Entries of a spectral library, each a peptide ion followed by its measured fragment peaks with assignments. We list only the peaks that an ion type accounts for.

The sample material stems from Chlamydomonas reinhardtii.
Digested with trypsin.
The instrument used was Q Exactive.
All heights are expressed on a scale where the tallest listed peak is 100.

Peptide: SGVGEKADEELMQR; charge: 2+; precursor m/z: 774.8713
601.333	2	a7
624.787	2	y10++
629.328	4	b7
653.306	8	y11++
676.345	2	y5
731.359	3	y13++
744.342	2	b8
765.855	9	prec-H2O++
766.365	10	prec-NH3++
787.383	2	y6-H2O
805.387	7	y6
920.418	6	y7
991.450	13	y8
1119.556	3	y9
1288.585	5	y11-NH3
1305.601	2	y11
1548.731	100	prec
Confidence: high

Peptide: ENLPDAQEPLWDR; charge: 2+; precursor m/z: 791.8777
339.169	3	b3-H2O
357.182	6	b3
412.183	4	int(PDAQ)
551.246	3	b5-H2O
605.288	4	y10-NH3++
686.360	31	y5
815.390	3	y6
943.449	13	y7
1014.503	10	y8
1107.520	4	b10
1226.584	100	y10
1339.660	16	y11
Confidence: high

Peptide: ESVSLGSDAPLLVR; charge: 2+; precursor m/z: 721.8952
298.144	12	b3-H2O
385.175	9	b4-H2O
511.801	13	y10-H2O++
516.272	6	b5
555.816	13	y11-NH3++
597.417	30	y5
668.436	12	y6
783.469	41	y7
870.502	27	y8
909.518	5	y9-H2O
927.521	100	y9
1022.593	6	y10-H2O
1040.598	15	y10
1110.629	10	y11-NH3
1127.628	15	y11
Confidence: high

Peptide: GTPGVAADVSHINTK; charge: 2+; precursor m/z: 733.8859
362.204	14	y3
394.212	14	b5-H2O
528.274	13	y10++
554.288	12	b7
577.817	15	y11++
612.344	13	y5
651.306	9	b8-H2O
654.846	75	y13++
655.352	100	y13++ M+1
798.441	18	y7
913.472	9	y8
984.503	31	y9
1055.547	44	y10
1154.621	11	y11
1211.622	8	y12
1308.704	19	y13
Confidence: high